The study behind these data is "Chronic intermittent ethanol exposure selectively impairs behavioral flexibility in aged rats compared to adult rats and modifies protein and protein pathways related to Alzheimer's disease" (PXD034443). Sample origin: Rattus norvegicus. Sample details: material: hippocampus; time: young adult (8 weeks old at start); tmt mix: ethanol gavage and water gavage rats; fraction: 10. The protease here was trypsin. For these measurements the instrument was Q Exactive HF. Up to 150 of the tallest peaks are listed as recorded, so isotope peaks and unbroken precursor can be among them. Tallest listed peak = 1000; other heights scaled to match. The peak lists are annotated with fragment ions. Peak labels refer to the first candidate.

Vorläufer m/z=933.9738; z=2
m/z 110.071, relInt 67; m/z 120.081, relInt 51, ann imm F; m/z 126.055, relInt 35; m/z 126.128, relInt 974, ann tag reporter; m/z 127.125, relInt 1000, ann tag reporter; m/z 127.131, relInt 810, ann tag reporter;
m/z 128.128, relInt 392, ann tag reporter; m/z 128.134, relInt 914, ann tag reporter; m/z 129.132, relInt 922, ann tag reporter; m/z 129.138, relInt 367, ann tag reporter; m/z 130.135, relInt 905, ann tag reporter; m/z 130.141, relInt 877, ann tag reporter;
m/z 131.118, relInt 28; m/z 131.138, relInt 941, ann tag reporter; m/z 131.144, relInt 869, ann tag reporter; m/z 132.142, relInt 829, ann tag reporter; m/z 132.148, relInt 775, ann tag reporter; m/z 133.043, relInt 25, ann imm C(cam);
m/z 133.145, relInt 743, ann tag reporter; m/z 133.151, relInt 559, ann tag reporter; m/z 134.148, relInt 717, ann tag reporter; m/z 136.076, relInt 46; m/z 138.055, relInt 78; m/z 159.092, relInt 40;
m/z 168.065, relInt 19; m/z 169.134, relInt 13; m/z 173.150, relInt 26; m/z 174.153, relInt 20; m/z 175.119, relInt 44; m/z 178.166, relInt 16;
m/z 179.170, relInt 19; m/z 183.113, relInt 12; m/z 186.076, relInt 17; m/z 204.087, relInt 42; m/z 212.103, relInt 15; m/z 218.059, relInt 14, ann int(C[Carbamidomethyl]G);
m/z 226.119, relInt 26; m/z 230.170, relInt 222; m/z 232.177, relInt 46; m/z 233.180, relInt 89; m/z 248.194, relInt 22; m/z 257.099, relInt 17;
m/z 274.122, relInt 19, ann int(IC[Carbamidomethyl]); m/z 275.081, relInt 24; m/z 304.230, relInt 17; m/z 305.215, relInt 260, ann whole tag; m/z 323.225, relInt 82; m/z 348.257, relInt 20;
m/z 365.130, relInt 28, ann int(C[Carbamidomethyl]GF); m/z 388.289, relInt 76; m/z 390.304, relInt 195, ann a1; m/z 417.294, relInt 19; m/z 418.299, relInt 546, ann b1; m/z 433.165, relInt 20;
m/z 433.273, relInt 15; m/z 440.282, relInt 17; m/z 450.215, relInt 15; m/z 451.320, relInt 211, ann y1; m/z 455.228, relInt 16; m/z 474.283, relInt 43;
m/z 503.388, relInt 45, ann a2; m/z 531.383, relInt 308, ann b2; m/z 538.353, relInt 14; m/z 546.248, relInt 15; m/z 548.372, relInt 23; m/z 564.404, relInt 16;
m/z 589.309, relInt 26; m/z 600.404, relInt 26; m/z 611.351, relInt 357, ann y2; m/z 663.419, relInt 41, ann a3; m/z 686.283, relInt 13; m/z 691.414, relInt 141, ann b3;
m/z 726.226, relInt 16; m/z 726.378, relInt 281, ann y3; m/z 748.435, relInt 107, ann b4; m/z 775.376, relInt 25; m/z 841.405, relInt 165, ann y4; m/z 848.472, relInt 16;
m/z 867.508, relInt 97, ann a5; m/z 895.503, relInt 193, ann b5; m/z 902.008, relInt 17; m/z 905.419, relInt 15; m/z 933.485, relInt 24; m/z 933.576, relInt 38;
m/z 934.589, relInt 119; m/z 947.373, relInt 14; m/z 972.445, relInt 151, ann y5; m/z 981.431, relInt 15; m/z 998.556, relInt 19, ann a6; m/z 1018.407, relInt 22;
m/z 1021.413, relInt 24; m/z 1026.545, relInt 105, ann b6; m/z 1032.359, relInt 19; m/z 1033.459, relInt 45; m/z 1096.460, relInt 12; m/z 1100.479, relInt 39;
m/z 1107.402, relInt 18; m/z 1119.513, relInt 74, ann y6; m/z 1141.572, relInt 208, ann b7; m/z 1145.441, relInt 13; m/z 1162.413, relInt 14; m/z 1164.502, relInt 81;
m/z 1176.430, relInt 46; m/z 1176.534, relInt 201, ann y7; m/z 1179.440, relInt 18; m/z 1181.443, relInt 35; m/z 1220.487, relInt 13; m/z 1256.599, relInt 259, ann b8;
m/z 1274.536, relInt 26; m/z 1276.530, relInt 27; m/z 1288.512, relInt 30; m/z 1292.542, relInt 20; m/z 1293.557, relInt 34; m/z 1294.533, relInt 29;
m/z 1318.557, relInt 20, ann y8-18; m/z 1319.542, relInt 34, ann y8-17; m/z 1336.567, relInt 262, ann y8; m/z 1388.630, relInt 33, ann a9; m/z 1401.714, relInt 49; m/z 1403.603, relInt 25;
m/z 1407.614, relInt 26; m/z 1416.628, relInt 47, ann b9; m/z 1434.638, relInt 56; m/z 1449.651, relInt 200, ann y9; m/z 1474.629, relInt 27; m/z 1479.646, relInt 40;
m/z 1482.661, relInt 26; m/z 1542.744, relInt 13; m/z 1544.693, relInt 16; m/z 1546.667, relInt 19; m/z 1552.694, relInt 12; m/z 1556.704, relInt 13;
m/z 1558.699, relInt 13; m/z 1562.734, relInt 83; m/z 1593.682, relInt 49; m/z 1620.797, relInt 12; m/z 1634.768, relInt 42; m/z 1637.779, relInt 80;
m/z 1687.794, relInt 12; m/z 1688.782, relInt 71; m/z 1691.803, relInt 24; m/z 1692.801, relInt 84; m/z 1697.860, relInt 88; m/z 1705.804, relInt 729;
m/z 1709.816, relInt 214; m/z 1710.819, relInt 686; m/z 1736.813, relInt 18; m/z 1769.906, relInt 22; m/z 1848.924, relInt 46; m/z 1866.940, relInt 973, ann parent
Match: [TMTpro]-LIC[Carbamidomethyl]GFMDDC[Carbamidomethyl]K[TMTpro], almost certain, 99%
Modifications: a TMTpro tag on the N-terminus, carbamidomethylation on C3, carbamidomethylation on C9 and a TMTpro tag on K10
Formula: C68[13C]14H133N15[15N]4O23S3
Theoretical neutral mass: 1865.9335 Da
Mass error: -0.2 ppm
Explained intensity: 79%
Source protein: Golgi apparatus protein 1 (Glg1, Q62638)
Organism: Rattus norvegicus
Observed mass: 1865.933 Da
Residues whose order the peaks leave open: none